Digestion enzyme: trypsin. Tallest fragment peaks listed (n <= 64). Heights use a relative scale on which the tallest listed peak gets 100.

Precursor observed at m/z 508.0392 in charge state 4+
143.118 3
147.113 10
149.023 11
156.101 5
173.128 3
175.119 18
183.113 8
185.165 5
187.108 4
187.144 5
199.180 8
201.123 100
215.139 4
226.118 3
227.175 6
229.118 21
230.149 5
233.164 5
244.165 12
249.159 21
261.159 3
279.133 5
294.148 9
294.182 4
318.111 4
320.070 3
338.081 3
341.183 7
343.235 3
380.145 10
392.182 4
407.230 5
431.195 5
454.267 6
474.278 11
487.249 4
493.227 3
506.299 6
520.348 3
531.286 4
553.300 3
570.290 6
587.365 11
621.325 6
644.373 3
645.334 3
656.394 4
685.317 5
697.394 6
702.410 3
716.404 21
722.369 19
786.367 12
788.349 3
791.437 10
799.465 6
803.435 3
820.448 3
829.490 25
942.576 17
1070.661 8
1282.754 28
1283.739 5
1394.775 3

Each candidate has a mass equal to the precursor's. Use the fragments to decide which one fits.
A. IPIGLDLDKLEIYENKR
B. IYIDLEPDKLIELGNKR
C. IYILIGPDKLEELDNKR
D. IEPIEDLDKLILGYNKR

Final answer: B, IYIDLEPDKLIELGNKR.

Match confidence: confident, 98%
Fragment matches: 175.119 y1 | 474.278 y4 | 587.365 y5 | 294.182 y5++ | 716.404 y6 | 829.490 y7 | 942.576 y8 | 1070.661 y9 | 1282.754 y11 | 820.448 y14++ | 1394.775 y12-NH3 | 697.394 y12-H2O++ | 487.249 b4-H2O | 249.159 a2 | 341.183 internal PDK | 392.182 internal YID | 454.267 internal PDKL